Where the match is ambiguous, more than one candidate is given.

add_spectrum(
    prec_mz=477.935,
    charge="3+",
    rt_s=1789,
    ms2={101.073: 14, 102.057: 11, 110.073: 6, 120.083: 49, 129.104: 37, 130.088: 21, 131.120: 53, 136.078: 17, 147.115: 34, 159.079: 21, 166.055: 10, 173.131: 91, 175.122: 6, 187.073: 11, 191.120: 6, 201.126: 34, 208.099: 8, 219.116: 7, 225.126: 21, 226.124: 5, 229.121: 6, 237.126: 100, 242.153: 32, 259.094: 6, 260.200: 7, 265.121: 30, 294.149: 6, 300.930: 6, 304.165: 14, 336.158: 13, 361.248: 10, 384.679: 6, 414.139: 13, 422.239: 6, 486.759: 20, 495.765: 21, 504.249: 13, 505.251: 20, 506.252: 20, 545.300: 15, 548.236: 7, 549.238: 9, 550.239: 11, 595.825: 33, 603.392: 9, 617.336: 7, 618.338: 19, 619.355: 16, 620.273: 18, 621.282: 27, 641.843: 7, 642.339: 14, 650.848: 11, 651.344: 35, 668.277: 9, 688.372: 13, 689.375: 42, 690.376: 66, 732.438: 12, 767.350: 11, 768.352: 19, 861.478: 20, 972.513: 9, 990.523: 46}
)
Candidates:
1) LQTVEEENKTLK: 0.99
Modified residues: none
Explained intensity: 33%
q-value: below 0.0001
Precursor neutral mass: 1430.783 Da
Order not shown by the fragments: L1-Q2, N8-K9
Matched peaks: 990.52 = y8; 129.10 = y1-H2O; 651.34 = y11-NH3 2+; 147.12 = y1; 595.83 = y10 2+; 242.15 = b2; 495.77 = y8 2+; 225.13 = b2-NH3; 130.09 = y1-NH3; 861.48 = y7; 486.76 = y8-H2O 2+; 545.30 = y9 2+; 101.07 = immonium Q; 732.44 = y6; 650.85 = y11-H2O 2+; 102.06 = immonium E; 361.25 = y3; 972.51 = y8-H2O; 603.39 = y5; 260.20 = y2; 422.24 = y7-H2O 2+

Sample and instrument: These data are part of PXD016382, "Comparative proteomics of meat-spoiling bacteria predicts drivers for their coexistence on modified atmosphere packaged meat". Sample conditions: material: bacterial cells; medium: meat simulation medium; time: exponential growth phase. The protein sample was treated with trypsin for digestion. The mass spectrometer used was Q Exactive HF-X, with HCD as the fragmentation method.